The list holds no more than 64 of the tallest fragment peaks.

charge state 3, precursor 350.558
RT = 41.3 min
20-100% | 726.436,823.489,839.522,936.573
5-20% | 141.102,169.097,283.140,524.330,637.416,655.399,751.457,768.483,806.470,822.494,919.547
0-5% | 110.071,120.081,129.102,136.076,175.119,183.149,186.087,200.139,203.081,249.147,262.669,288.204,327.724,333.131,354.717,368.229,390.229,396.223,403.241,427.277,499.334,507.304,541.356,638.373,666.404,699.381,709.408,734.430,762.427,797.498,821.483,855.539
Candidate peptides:
1. LPANLPRRL: 0.99
Modifications: none; Calculated mass: 1048.6505 Da; Intensity explained: 65%; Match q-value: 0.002; Protein's organism: Homo sapiens; Neutral mass: 1048.652 Da
Peak annotations: 141.10: internal PA-CO | 169.10: internal PA | 183.15: a2 | 186.09: internal AN | 262.67: y4-NH3++ | 283.14: internal PAN | 288.20: y2 | 327.72: y5++ | 368.23: a4 | 396.22: b4 | 427.28: y3-NH3 | 524.33: y4-NH3 | 541.36: y4 | 637.42: y5-NH3 | 751.46: y6-NH3 | 768.48: y6 | 822.49: y7-NH3 | 839.52: y7 | 919.55: y8-NH3 | 936.57: y8

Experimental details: Source species: Homo sapiens. Conditions of this sample: material: lung tumor tissue; clinical group: non-small cell lung carcinoma; extract: MHC class I immunoprecipitation (W6/32), eluted peptides. Prep note: protease digestion skipped. The instrument in this experiment was orbitrap.